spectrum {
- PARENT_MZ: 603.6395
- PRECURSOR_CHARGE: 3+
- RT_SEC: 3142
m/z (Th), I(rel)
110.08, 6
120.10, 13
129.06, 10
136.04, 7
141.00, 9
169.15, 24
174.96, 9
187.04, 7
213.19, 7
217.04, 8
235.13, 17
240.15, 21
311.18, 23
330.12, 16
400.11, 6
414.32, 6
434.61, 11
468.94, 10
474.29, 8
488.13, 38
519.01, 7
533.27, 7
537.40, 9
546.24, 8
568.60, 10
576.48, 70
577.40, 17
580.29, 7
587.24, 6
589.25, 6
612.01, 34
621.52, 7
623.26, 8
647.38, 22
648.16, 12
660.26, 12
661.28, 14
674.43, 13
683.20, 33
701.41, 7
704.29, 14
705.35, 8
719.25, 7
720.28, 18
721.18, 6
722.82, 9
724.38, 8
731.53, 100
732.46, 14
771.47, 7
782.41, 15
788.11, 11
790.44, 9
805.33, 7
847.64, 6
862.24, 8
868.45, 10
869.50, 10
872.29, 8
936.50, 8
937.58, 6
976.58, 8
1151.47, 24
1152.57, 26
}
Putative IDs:
1) FSLPAAAPGEHGSQAAAAR (99%)
Modified residues: none
Monoisotopic mass: 1807.8965 Da
Bonds covered: 8 of 18
Protein's organism: Homo sapiens
Neutral mass: 1807.897 Da
Order not shown by the fragments: F1-S2, P8-E10, H11-G12, S13-A17, A18-R19
Annotated peaks:
674.43,y7
868.45,y9
434.61,y9^2
1151.47,y12
576.48,y12^2
647.38,y14^2
683.20,y15^2
488.13,y16^3
788.11,y17^2
235.13,b2
568.60,b12^2
782.41,b17^2
217.04,b2-H2O
174.96,y1 or b3^2
330.12,b3-H2O or b7^2
612.01,y13^2 or b13^2
731.53,y8 or y16^2
110.08,imm H
120.10,imm F

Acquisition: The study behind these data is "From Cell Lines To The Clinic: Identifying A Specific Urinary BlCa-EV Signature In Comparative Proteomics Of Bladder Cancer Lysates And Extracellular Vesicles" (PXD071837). The sample under study is from Homo sapiens. Cleavage enzyme: trypsin. Instrument = Orbitrap Eclipse; fragmentation = HCD. Low-resolution MS/MS; allow 0.5 m/z on fragment masses.